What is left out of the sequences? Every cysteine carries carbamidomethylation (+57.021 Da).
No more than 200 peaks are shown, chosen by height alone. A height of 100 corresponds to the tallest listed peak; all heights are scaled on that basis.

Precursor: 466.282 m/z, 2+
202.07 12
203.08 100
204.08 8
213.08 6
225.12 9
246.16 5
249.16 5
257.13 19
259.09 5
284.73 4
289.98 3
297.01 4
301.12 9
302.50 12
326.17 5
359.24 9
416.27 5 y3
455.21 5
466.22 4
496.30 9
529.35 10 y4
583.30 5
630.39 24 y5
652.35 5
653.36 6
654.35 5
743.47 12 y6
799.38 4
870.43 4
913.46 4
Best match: STITLQLR
Conf.: 99%
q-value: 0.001; Source protein: Cadherin EGF LAG seven-pass G-type receptor 2 (CELSR2, Q9HCU4); Neutral mass: 930.549 Da

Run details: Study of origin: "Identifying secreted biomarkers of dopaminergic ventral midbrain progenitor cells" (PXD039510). Taxonomy: Homo sapiens. The sample: method: label-free LC-MS/MS, Q Exactive HF-X. Enzyme: trypsin. Fragmentation = HCD.